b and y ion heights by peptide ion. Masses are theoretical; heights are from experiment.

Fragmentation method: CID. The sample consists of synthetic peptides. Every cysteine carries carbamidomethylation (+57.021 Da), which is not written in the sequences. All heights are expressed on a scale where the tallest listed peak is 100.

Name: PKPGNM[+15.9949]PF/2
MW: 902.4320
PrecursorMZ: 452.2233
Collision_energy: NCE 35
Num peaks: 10
226.155 39 b2
263.139 32 y2
323.208 2 b3
369.684 5 b7^2+
403.697 1 y7^2+
410.174 3 y3
494.272 2 b5
641.308 21 b6
678.292 100 y6
806.387 3 y7

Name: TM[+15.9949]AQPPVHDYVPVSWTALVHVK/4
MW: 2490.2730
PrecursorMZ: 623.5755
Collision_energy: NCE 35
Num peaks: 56
199.136 2 y5^3+
246.181 5 y2
249.090 10 b2
256.497 2 y7^3+
298.200 4 y5^2+
318.524 1 y8^3+
320.127 3 b3
333.719 1 y6^2+
347.534 2 y9^3+
380.557 2 y10^3+
383.240 7 y3
384.242 6 y7^2+
439.713 6 b8^2+
448.186 10 b4
477.282 9 y8^2+
482.309 18 y4
497.227 4 b9^2+
500.285 4 y13^3+
520.798 10 y9^2+
538.628 8 y14^3+
545.239 5 b5
570.332 10 y10^2+
578.758 16 b10^2+
584.314 12 y15^3+
595.393 68 y5
617.337 8 y16^3+
628.292 16 b11^2+
649.688 5 y17^3+
666.430 42 y6
668.393 3 y12^2+
676.819 11 b12^2+
682.039 62 y18^3+
724.725 4 y19^3+
726.353 21 b13^2+
741.360 6 b7
748.404 100 y20^3+
749.374 16 b20^3+
749.924 13 y13^2+
767.477 29 y7
769.869 22 b14^2+
782.396 10 b21^3+
797.416 8 y21^3+
807.438 4 y14^2+
862.909 4 b15^2+
875.967 2 y15^2+
878.419 2 b8
913.433 1 b16^2+
948.951 5 b17^2+
953.557 10 y8
974.028 3 y17^2+
993.446 1 b9
1005.493 3 b18^2+
1022.554 14 y18^2+
1040.589 8 y9
1236.710 1 y11
1255.578 13 b11

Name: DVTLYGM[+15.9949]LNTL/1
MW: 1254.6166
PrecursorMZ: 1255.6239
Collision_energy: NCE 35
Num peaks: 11
592.298 3 b5
607.312 4 y5
664.333 20 y6
796.355 22 b7
827.397 31 y7
909.439 59 b8
940.481 19 y8
1023.482 47 b9
1041.529 24 y9
1124.529 100 b10
1140.597 2 y10

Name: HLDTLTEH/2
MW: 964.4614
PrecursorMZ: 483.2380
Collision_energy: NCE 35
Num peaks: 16
156.077 37 y1
234.116 2 b4^2+
250.129 2 y4^2+
251.150 67 b2
285.119 9 y2
366.177 15 b3
386.167 15 y3
414.709 3 y7^2+
467.225 6 b4
499.251 5 y4
580.309 9 b5
600.299 24 y5
681.357 10 b6
715.326 100 y6
810.399 58 b7
828.410 35 y7

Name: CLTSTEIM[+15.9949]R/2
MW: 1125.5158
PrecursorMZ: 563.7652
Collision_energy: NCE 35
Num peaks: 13
175.119 2 y1
274.122 29 b2
322.154 6 y2
375.170 24 b3
427.208 2 y7^2+
435.238 10 y3
462.202 2 b4
665.329 16 y5
692.292 2 b6
752.361 39 y6
805.376 1 b7
853.408 100 y7
952.411 2 b8

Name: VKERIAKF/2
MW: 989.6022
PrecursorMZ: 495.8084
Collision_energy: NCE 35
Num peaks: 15
166.086 4 y1
228.171 6 b2
294.181 8 y2
349.221 2 b6^2+
357.213 5 b3
365.218 3 y3
413.269 100 b7^2+
446.274 21 y7^2+
478.302 14 y4
513.314 3 b4
626.398 6 b5
634.404 9 y5
697.436 31 b6
763.446 27 y6
825.531 7 b7

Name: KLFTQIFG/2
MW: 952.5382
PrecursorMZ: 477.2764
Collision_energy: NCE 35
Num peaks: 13
223.108 34 y2
242.186 2 b2
336.192 8 y3
366.226 9 b6^2+
389.255 9 b3
439.760 100 b7^2+
464.250 3 y4
490.302 5 b4
565.298 7 y5
618.361 12 b5
712.366 3 y6
731.445 86 b6
878.513 1 b7

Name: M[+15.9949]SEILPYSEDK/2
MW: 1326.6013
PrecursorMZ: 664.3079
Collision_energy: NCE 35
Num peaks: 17
235.075 9 b2
262.140 2 y2
364.117 16 b3
391.182 1 y3
477.201 22 b4
478.214 7 y4
590.285 29 b5
641.278 2 y5
738.330 100 y6
850.401 3 b7
851.415 58 y7
937.434 1 b8
964.499 30 y8
1066.476 2 b9
1093.541 12 y9
1180.573 2 y10
1181.503 2 b10